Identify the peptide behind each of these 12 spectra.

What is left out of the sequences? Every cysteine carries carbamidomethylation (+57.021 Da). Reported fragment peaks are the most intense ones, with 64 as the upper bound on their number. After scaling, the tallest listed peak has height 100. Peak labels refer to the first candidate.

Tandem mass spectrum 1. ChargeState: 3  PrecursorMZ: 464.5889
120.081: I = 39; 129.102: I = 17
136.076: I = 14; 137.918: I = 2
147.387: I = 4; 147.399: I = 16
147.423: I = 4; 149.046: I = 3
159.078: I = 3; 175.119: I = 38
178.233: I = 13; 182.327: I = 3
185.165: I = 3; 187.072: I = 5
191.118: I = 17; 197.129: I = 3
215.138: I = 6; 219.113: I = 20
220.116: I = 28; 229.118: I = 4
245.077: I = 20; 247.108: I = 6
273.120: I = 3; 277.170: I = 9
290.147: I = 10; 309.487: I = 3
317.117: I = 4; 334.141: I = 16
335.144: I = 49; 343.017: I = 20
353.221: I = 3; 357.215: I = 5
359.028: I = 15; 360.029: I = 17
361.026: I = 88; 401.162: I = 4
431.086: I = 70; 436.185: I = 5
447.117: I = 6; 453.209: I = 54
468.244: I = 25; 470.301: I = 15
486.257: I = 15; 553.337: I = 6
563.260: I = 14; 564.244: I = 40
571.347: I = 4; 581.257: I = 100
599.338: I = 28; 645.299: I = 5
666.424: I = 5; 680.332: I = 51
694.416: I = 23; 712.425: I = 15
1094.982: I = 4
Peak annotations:
| m/z | ion |
|---|---|
| 136.076 | imm. Y |
| 175.119 | y1+ |
| 215.138 | a2+ |
| 229.118 | internal DI |
| 273.120 | y2-NH3+ |
| 290.147 | y2+ |
| 353.221 | b3-H2O+ |
| 357.215 | internal IKD |
| 436.185 | y3-NH3+ |
| 453.209 | y3+ |
| 468.244 | b4-H2O+ |
| 470.301 | internal IKDI |
| 486.257 | b4+ |
| 563.260 | y4-H2O+ |
| 564.244 | y4-NH3+ |
| 571.347 | a5+ |
| 599.338 | b5+ |
| 680.332 | y5+ |
| 694.416 | b6-H2O+ |
| 712.425 | b6+ |
Peptide candidates: {"EIKDILVQYDR": 0.99}
Modified residues: none | Mass error: -0.5 ppm | Matched intensity: 37%

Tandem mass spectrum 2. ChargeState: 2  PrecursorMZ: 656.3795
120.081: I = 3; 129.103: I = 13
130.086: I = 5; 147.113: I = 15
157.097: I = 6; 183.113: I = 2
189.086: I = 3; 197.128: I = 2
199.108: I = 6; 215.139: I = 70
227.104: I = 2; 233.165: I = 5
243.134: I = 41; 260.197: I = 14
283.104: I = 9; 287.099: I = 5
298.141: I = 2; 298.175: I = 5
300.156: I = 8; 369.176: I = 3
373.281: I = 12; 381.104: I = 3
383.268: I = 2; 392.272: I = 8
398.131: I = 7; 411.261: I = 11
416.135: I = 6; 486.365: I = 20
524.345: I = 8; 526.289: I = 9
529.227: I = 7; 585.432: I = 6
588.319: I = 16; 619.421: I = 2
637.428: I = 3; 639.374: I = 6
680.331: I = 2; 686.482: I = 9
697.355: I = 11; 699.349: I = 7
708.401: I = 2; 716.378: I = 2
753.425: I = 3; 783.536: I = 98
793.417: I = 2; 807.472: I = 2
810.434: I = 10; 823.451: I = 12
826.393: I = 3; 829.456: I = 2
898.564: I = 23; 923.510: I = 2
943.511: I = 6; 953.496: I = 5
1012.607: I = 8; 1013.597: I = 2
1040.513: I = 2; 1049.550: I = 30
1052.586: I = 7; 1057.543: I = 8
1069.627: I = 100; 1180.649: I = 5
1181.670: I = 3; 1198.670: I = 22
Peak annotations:
| m/z | ion |
|---|---|
| 129.103 | y1-H2O+ |
| 130.086 | y1-NH3+ |
| 147.113 | y1+ |
| 199.108 | internal PT |
| 215.139 | a2+ |
| 243.134 | b2+ |
| 260.197 | y2+ |
| 287.099 | internal GND |
| 298.175 | internal PTV |
| 300.156 | b3+ |
| 373.281 | y3+ |
| 383.268 | y7-H2O++ |
| 392.272 | y7++ |
| 411.261 | internal PTVL |
| 486.365 | y4+ |
| 524.345 | internal PTVLL |
| 529.227 | b5+ |
| 585.432 | y5+ |
| 637.428 | internal PTVLLL |
| 686.482 | y6+ |
| 783.536 | y7+ |
| 826.393 | b8+ |
| 898.564 | y8+ |
| 1012.607 | y9+ |
| 1069.627 | y10+ |
| 1180.649 | y11-H2O+ |
| 1198.670 | y11+ |
Peptide candidates: {"LEGNDPTVLLLK": 0.99}
Modified residues: none | Mass error: -0.1 ppm | Matched intensity: 72% | Protein match: HEAT repeat-containing protein 3 (LOC113497036, A0A7E5VVC6)

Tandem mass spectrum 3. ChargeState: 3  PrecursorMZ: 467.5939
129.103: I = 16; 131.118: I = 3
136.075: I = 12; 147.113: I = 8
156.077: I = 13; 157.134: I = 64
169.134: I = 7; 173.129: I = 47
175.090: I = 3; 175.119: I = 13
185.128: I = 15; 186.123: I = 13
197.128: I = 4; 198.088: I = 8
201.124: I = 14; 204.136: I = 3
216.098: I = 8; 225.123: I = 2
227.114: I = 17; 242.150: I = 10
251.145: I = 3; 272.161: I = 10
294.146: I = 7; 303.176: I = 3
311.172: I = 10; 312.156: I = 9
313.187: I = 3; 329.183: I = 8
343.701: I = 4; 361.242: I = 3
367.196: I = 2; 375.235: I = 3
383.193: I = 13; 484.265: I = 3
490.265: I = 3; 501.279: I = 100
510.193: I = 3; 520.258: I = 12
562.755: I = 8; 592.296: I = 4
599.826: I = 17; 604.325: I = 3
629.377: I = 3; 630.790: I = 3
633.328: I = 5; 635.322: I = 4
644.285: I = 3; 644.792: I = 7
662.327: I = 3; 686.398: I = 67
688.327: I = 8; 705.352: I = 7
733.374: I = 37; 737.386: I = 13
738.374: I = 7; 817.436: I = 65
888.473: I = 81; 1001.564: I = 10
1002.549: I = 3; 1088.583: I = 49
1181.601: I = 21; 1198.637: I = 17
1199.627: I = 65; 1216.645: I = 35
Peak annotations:
| m/z | ion |
|---|---|
| 157.134 | a2+ |
| 173.129 | internal SL-CO |
| 175.119 | y1+ |
| 185.128 | b2+ |
| 186.123 | internal GK |
| 198.088 | internal QS-H2O |
| 201.124 | internal SL |
| 216.098 | internal QS |
| 242.150 | internal LQ |
| 251.145 | y4++ |
| 272.161 | internal SLA |
| 303.176 | y2+ |
| 311.172 | internal LQS-H2O |
| 313.187 | b3+ |
| 329.183 | internal LQS |
| 343.701 | y6++ |
| 383.193 | b4-NH3+ |
| 501.279 | y4+ |
| 599.826 | y11-H2O++ |
| 629.377 | y5+ |
| 686.398 | y6+ |
| 817.436 | y7+ |
| 888.473 | y8+ |
| 1001.564 | y9+ |
| 1088.583 | y10+ |
| 1198.637 | y11-H2O+ |
| 1199.627 | y11-NH3+ |
| 1216.645 | y11+ |
Peptide candidates: {"ALQSLAMGKPTQR": 0.99}
Modified residues: none | Mass error: -0.5 ppm | Matched intensity: 74%

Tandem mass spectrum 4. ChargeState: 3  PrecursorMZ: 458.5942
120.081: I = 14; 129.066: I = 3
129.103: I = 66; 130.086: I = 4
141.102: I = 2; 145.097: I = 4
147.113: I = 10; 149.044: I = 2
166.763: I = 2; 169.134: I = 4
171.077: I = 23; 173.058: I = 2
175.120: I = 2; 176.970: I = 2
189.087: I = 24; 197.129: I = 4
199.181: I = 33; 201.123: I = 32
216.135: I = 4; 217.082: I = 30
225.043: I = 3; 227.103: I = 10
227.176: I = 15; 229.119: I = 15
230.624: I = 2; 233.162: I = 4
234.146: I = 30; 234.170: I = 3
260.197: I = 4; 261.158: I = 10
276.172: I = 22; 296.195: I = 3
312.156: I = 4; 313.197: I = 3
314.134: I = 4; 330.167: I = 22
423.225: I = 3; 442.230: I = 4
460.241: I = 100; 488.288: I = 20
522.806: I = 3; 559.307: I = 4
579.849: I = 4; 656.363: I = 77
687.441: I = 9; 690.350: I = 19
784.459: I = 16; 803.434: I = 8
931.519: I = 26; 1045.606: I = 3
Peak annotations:
| m/z | ion |
|---|---|
| 120.081 | imm. F |
| 129.103 | y1-H2O+ |
| 130.086 | y1-NH3+ |
| 147.113 | y1+ |
| 169.134 | internal PV-CO |
| 189.087 | a2+ |
| 197.129 | internal PV |
| 199.181 | internal LI-CO |
| 201.123 | internal DL-CO |
| 216.135 | y2-H2O+ |
| 217.082 | b2+ |
| 227.103 | internal PE |
| 227.176 | internal LI |
| 229.119 | internal DL |
| 230.624 | y4++ |
| 234.146 | y2+ |
| 261.158 | internal IF |
| 276.172 | internal FK |
| 312.156 | b3-H2O+ |
| 314.134 | internal PES |
| 330.167 | b3+ |
| 423.225 | internal PVPE |
| 442.230 | y4-H2O+ |
| 460.241 | y4+ |
| 522.806 | y9++ |
| 559.307 | y5+ |
| 656.363 | y6+ |
| 784.459 | y7+ |
| 931.519 | y8+ |
Peptide candidates: {"TDLIFKPVPESK": 0.99}
Modified residues: none | Mass error: +0.4 ppm | Matched intensity: 83%

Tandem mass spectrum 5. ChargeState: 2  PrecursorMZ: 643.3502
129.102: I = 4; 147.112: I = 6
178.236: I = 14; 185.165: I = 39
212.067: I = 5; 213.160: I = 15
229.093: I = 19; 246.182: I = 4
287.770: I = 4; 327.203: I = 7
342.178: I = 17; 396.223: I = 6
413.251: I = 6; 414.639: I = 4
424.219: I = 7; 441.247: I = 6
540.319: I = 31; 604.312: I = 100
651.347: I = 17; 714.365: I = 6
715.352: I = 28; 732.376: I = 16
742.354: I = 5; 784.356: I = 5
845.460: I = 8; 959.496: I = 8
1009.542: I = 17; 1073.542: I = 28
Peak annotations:
| m/z | ion |
|---|---|
| 129.102 | y1-H2O+ |
| 147.112 | y1+ |
| 185.165 | a2+ |
| 213.160 | b2+ |
| 229.093 | internal NN |
| 246.182 | y2+ |
| 327.203 | b3+ |
| 342.178 | internal NNI |
| 413.251 | a4+ |
| 424.219 | b4-NH3+ |
| 441.247 | b4+ |
| 540.319 | y5-CH4SO+ |
| 604.312 | y5+ |
| 715.352 | y6-NH3+ |
| 732.376 | y6+ |
| 845.460 | y7+ |
| 959.496 | y8+ |
| 1009.542 | y9-CH4SO+ |
| 1073.542 | y9+ |
Peptide candidates: {"LVNNIQPNM[Oxidation]VK": 0.99}
Modified residues: oxidation on M9 | Mass error: -0.1 ppm | Matched intensity: 85% | Protein match: Transgelin (LOC113494779, A0A7E5VL65)

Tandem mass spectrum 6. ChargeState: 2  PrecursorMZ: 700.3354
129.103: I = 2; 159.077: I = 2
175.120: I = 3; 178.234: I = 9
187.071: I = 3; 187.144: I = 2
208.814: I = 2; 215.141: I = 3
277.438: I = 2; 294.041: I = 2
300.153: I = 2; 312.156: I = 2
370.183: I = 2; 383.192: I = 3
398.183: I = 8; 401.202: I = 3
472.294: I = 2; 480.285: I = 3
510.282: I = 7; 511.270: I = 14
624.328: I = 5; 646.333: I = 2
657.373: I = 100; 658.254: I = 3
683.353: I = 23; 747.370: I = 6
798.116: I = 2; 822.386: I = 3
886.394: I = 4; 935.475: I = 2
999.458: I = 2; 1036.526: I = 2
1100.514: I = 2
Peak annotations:
| m/z | ion |
|---|---|
| 159.077 | a2+ |
| 175.120 | y1+ |
| 187.071 | b2+ |
| 300.153 | b3+ |
| 370.183 | y6++ |
| 383.192 | b4-H2O+ |
| 401.202 | b4+ |
| 510.282 | y4+ |
| 624.328 | y5+ |
| 822.386 | y7-CH4SO+ |
| 886.394 | y7+ |
| 935.475 | y8-CH4SO+ |
| 999.458 | y8+ |
| 1036.526 | y9-CH4SO+ |
| 1100.514 | y9+ |
Peptide candidates: {"DALTLM[Oxidation]DNPHTR": 0.99}
Modified residues: oxidation on M6 | Mass error: +0.1 ppm | Matched intensity: 19% | Protein match: CDK5RAP3-like protein (LOC113493437, A0A7E5VG05)

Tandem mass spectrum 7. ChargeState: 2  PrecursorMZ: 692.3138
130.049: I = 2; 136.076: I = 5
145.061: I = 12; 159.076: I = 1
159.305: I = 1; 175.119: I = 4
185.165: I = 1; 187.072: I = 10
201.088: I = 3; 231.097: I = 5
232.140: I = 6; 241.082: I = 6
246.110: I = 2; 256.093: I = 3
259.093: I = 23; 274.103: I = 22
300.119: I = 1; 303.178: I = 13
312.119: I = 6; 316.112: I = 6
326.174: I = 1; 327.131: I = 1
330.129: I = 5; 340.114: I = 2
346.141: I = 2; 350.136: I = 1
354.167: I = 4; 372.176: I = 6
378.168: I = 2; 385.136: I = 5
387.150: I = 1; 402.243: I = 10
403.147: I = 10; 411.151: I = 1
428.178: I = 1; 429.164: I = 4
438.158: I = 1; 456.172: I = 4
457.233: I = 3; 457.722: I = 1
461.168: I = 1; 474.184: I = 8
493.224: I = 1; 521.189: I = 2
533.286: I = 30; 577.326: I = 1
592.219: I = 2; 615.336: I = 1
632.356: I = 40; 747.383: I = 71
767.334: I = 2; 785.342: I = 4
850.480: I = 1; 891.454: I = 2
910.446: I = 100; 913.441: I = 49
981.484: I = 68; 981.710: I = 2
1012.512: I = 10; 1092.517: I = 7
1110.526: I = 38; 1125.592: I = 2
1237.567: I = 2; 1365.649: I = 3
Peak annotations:
| m/z | ion |
|---|---|
| 136.076 | imm. Y |
| 145.061 | b2+ |
| 159.076 | internal GE-CO |
| 175.119 | y1+ |
| 187.072 | internal GE |
| 201.088 | internal EA |
| 231.097 | internal EE-CO |
| 232.140 | y2+ |
| 241.082 | internal EE-H2O |
| 246.110 | a3+ |
| 256.093 | b3-H2O+ |
| 259.093 | internal EE |
| 274.103 | b3+ |
| 303.178 | y3+ |
| 312.119 | internal EEA-H2O |
| 316.112 | internal GEE |
| 330.129 | internal EEA |
| 346.141 | internal DVM |
| 350.136 | internal AYD |
| 378.168 | internal YDV |
| 385.136 | b4-H2O+ |
| 387.150 | internal GEEA |
| 402.243 | y4+ |
| 403.147 | b4+ |
| 456.172 | b5-H2O+ |
| 474.184 | b5+ |
| 533.286 | y5+ |
| 632.356 | y6+ |
| 747.383 | y7+ |
| 910.446 | y8+ |
| 981.484 | y9+ |
| 1092.517 | y10-H2O+ |
| 1110.526 | y10+ |
Peptide candidates: {"SGEEAYDVMVAGR": 0.99}
Modified residues: none | Mass error: -0.4 ppm | Matched intensity: 82% | Protein match: Kinesin-like protein KIF20B isoform X1 (LOC113499871, A0A7E5W7P1)

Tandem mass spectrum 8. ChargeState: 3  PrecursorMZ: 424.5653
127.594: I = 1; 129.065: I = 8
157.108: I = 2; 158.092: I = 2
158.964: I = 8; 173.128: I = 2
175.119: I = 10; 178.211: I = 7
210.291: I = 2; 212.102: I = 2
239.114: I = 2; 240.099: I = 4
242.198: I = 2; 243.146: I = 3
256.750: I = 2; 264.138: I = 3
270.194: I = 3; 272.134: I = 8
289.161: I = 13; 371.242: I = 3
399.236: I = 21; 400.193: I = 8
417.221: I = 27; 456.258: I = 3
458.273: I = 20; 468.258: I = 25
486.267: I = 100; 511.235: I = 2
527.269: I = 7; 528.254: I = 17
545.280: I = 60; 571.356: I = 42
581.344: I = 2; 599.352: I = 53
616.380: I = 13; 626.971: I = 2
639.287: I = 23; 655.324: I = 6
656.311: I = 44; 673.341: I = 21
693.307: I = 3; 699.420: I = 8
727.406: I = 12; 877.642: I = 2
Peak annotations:
| m/z | ion |
|---|---|
| 157.108 | y1-H2O+ |
| 158.092 | y1-NH3+ |
| 175.119 | y1+ |
| 242.198 | a2+ |
| 270.194 | b2+ |
| 272.134 | y2-NH3+ |
| 289.161 | y2+ |
| 371.242 | a3+ |
| 399.236 | b3+ |
| 400.193 | y3-NH3+ |
| 417.221 | y3+ |
| 458.273 | a4+ |
| 468.258 | b4-H2O+ |
| 486.267 | b4+ |
| 527.269 | y4-H2O+ |
| 528.254 | y4-NH3+ |
| 545.280 | y4+ |
| 571.356 | a5+ |
| 581.344 | b5-H2O+ |
| 599.352 | b5+ |
| 656.311 | y5-NH3+ |
| 673.341 | y5+ |
| 699.420 | a6+ |
| 727.406 | b6+ |
Peptide candidates: {"RIESLQQQNR": 0.99}
Modified residues: none | Mass error: -0.1 ppm | Matched intensity: 84%

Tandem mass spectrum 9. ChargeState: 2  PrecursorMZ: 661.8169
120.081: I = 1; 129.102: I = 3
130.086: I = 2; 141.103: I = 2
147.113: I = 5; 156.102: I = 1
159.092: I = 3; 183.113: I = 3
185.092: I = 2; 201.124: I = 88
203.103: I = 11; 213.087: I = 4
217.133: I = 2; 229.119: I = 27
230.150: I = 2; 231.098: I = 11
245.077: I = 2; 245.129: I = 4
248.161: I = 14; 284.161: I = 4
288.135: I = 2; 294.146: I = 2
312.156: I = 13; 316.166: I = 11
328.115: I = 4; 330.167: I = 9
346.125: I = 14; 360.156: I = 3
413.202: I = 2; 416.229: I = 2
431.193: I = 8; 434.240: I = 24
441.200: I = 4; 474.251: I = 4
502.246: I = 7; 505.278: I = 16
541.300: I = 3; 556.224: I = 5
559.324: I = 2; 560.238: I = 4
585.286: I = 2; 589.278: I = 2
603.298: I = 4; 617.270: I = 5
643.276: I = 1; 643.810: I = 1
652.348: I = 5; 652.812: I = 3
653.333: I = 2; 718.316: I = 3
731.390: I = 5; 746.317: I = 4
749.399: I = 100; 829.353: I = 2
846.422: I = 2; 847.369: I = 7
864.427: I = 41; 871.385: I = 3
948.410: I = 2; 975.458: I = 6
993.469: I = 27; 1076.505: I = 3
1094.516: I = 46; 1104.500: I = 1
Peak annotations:
| m/z | ion |
|---|---|
| 120.081 | imm. F |
| 129.102 | y1-H2O+ |
| 130.086 | y1-NH3+ |
| 147.113 | y1+ |
| 159.092 | imm. W |
| 185.092 | internal DP-CO |
| 201.124 | a2+ |
| 203.103 | internal TE-CO |
| 213.087 | internal DP |
| 217.133 | internal PF-CO |
| 229.119 | b2+ |
| 230.150 | y2-H2O+ |
| 231.098 | internal TE |
| 245.077 | internal ED |
| 245.129 | internal PF |
| 248.161 | y2+ |
| 288.135 | internal WT |
| 312.156 | b3-H2O+ |
| 316.166 | internal PFA |
| 328.115 | internal TED-H2O |
| 330.167 | b3+ |
| 346.125 | internal TED |
| 360.156 | internal DPF |
| 416.229 | y3-H2O+ |
| 431.193 | internal DPFA |
| 434.240 | y3+ |
| 441.200 | b4-H2O+ |
| 502.246 | internal PFAW |
| 505.278 | y4+ |
| 556.224 | b5-H2O+ |
| 652.348 | y5+ |
| 652.812 | prec-H2O++ |
| 731.390 | y6-H2O+ |
| 749.399 | y6+ |
| 846.422 | y7-H2O+ |
| 864.427 | y7+ |
| 871.385 | b8-H2O+ |
| 975.458 | y8-H2O+ |
| 993.469 | y8+ |
| 1076.505 | y9-H2O+ |
| 1094.516 | y9+ |
Peptide candidates: {"DLTEDPFAWTK": 0.99}
Modified residues: none | Mass error: +0.2 ppm | Matched intensity: 89% | Protein match: Apoptosis-inducing factor 3-like isoform X1 (LOC113503050, A0A7E5WIY0)

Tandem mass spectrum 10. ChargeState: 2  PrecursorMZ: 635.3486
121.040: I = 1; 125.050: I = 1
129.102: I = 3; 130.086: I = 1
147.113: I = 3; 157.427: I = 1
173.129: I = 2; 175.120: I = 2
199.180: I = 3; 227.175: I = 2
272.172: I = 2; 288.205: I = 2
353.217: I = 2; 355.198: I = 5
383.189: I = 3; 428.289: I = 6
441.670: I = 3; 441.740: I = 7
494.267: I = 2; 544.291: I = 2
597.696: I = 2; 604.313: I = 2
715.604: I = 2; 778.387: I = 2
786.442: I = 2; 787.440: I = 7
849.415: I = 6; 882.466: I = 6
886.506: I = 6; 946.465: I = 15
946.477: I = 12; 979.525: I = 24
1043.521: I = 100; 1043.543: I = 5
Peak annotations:
| m/z | ion |
|---|---|
| 175.120 | y1+ |
| 199.180 | a2+ |
| 227.175 | b2+ |
| 288.205 | y2+ |
| 778.387 | y6+ |
| 849.415 | y7+ |
| 882.466 | y8-CH4SO+ |
| 946.465 | y8+ |
| 979.525 | y9-CH4SO+ |
| 1043.521 | y9+ |
Peptide candidates: {"LIPPADEVM[Oxidation]LR": 0.99}
Modified residues: oxidation on M9 | Mass error: +2.2 ppm | Matched intensity: 67% | Protein match: RRP12-like protein (LOC113502798, A0A7E5WHR7)

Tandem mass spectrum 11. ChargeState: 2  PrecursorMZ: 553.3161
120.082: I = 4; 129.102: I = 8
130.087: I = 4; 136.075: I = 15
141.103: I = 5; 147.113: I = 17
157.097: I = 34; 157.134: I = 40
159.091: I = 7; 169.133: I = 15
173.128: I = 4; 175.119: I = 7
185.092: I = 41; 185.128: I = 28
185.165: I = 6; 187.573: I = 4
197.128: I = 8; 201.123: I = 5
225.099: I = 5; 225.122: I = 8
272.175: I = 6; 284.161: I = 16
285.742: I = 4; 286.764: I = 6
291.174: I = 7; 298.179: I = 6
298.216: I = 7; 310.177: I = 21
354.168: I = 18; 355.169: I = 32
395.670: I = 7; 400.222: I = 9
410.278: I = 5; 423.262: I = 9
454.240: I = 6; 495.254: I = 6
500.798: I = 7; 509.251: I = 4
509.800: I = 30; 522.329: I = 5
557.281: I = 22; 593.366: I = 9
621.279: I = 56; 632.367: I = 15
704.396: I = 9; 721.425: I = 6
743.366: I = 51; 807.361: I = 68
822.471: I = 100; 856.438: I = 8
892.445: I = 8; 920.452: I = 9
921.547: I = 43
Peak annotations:
| m/z | ion |
|---|---|
| 129.102 | y1-H2O+ |
| 130.087 | y1-NH3+ |
| 136.075 | imm. Y |
| 147.113 | y1+ |
| 157.097 | a2+ |
| 169.133 | internal PV-CO |
| 173.128 | internal VT-CO |
| 185.092 | b2+ |
| 197.128 | internal PV |
| 201.123 | internal VT |
| 284.161 | b3+ |
| 298.179 | internal PVT |
| 310.177 | y2+ |
| 400.222 | internal VTQA |
| 423.262 | y3+ |
| 495.254 | b5-H2O+ |
| 500.798 | y9-H2O++ |
| 509.800 | y9++ |
| 522.329 | y4+ |
| 593.366 | y5+ |
| 704.396 | y6-NH3+ |
| 721.425 | y6+ |
| 822.471 | y7+ |
| 921.547 | y8+ |
Peptide candidates: {"SPVTQAVLYK": 0.99}
Modified residues: none | Mass error: -0.2 ppm | Matched intensity: 49% | Protein match: Uridine 5'-monophosphate synthase (LOC113492106, A0A7E5VAA5)

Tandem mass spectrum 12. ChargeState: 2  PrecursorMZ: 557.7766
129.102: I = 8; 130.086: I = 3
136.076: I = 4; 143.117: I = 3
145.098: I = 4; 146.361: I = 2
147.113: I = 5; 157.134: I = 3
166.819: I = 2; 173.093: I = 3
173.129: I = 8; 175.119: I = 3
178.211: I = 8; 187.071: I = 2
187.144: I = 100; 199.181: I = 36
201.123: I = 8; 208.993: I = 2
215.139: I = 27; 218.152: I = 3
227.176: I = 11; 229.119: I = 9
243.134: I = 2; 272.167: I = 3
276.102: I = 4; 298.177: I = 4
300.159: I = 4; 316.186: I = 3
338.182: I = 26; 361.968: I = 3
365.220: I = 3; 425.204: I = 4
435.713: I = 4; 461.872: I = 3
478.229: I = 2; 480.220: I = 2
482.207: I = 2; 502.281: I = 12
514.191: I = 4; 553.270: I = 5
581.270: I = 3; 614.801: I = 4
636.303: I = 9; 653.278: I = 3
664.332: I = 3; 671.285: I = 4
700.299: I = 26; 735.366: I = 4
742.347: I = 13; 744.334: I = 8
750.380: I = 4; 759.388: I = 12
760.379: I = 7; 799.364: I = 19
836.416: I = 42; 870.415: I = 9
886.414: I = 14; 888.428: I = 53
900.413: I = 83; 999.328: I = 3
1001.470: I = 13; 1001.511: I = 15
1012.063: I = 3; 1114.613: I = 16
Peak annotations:
| m/z | ion |
|---|---|
| 129.102 | y1-H2O+ |
| 130.086 | y1-NH3+ |
| 136.076 | imm. Y |
| 147.113 | y1+ |
| 187.144 | a2+ |
| 215.139 | b2+ |
| 298.177 | b3-H2O+ |
| 316.186 | b3+ |
| 425.204 | y3+ |
| 636.303 | y5-CH4SO+ |
| 700.299 | y5+ |
| 735.366 | y6-CH4SO+ |
| 799.364 | y6+ |
| 836.416 | y7-CH4SO+ |
| 900.413 | y7+ |
Peptide candidates: {"TLTVM[Oxidation]QYDK": 0.99}
Modified residues: oxidation on M5 | Mass error: +0.9 ppm | Matched intensity: 48% | Protein match: Nuclear receptor coactivator 5 (LOC113501070, A0A7E5WCI1)

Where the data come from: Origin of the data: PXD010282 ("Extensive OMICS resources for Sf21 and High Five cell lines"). Species listed for the study: Spodoptera frugiperda and Trichoplusia ni. Enzymatic digestion was performed using trypsin. Multiply charged fragments may be listed at their singly charged m/z, since the data were charge-deconvoluted.